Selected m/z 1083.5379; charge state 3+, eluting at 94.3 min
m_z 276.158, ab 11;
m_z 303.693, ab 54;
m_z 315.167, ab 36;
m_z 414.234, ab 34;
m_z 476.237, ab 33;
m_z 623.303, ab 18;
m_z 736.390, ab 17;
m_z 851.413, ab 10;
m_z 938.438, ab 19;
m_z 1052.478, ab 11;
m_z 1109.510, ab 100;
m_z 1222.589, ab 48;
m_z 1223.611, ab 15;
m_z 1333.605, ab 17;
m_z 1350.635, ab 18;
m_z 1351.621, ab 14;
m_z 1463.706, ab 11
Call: TVNVQGGGSGTGLSQVQSGAIQIGNSDLFAEEK, probability 90%
Elemental formula: C136H222N40O52; Calculated monoisotopic mass: 3247.5957 Da; Mass error: -1.2 ppm; Protein match: Phosphate-binding protein (IGS65_002585, A0AAX1K3K2); Residues: 59-91; Species: Streptococcus mutans; Observed mass: 3247.592 Da; Order not fixed by the main ion series: T1-N3, Q5-I21, A30-E31, E32-K33
Fragment matches: 1109.51 (y10), 1222.59 (y11), 315.17 (b3), 414.23 (b4), 476.24 (y4), 938.44 (y8), 1350.64 (y12), 623.30 (y5), 1333.61 (y12-17), 736.39 (y6), 276.16 (y2), 1052.48 (y9), 851.41 (y7)

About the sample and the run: This sample is of Streptococcus mutans serotype C origin. Sample conditions: material: cytoplasmic membrane; medium: Terleckyj defined medium; genotype: sfp deletion. The protease used was trypsin. Measurements were performed with Q Exactive HF as the instrument.